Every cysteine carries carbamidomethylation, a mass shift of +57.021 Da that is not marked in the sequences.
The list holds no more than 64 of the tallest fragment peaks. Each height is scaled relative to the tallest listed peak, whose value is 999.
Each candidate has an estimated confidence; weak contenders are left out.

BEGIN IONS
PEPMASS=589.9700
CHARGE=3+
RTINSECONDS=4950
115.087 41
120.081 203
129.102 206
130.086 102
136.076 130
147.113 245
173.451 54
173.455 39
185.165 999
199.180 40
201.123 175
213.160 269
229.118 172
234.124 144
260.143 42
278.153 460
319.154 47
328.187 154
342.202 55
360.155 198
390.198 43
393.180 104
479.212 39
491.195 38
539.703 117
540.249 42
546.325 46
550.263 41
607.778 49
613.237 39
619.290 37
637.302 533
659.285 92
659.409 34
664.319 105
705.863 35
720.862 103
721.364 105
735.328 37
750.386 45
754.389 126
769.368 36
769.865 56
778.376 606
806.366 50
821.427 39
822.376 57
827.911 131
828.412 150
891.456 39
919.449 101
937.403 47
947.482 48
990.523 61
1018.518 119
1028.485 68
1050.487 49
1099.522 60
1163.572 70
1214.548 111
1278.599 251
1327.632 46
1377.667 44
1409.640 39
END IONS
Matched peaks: none made
Leading candidate: not identified
Neutral mass: 1766.888 Da

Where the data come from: The study's record names Sulfurospirillum multivorans and Sulfurospirillum cavolei NBRC 109482. Sample conditions: material: cells; extract: crude extract, short SDS gel cleanup. Proteins were digested with trypsin. MS instrument: Orbitrap Fusion | fragmentation: HCD.